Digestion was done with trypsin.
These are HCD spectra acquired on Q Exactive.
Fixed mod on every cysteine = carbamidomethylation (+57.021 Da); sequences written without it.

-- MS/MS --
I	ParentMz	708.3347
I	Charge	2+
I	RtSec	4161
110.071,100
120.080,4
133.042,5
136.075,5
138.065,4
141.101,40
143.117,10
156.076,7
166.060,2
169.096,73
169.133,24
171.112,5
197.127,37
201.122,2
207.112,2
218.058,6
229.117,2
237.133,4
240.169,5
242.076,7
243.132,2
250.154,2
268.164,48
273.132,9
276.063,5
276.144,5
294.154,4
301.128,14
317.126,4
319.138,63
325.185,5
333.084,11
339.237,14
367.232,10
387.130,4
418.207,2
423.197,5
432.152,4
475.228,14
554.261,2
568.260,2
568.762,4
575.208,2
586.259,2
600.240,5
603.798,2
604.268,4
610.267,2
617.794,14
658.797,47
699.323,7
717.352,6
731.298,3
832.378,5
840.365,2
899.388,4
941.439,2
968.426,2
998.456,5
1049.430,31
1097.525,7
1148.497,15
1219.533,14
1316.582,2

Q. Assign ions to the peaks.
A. 110.071: immonium H, 133.042: immonium C(cam), 136.075: immonium Y, 141.101: internal PA-28, 143.117: internal AV-28, 169.096: internal PA, 169.133: a2, 171.112: internal AV, 197.127: b2, 201.122: internal DL-28, 218.058: internal GC, 229.117: internal DL, 237.133: internal VH, 240.169: a3, 243.132: internal LE, 250.154: b3-18, 268.164: b3, 276.063: internal CD, 294.154: internal GVH, 301.128: y2-18, 317.126: internal VGC, 319.138: y2, 325.185: internal PAVG, 333.084: internal GCD, 339.237: a4, 367.232: b4, 418.207: y3, 423.197: internal EGVH, 432.152: internal VGCD, 475.228: y4, 586.259: y5-18, 600.240: internal PAVGCD, 604.268: y5, 610.267: y11(2+), 617.794: b12(2+), 658.797: y12(2+), 699.323: parent-18(2+), 717.352: y6, 832.378: y7, 941.439: b9, 998.456: b10, 1049.430: y9, 1097.525: b11, 1148.497: y10, 1219.533: y11, 1316.582: y12

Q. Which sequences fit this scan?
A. VPAVGCDLEGVHY [99%]

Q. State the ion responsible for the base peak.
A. m/z: 110.071 | Ion: immonium H | Description: the immonium ion of histidine

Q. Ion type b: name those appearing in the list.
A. b2, b3, b4, b9, b10, b11 and b12.

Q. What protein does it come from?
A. Profilin (Bm3825, A0A0I9N9U1), residues 106 to 118 (shared; other genes: 2).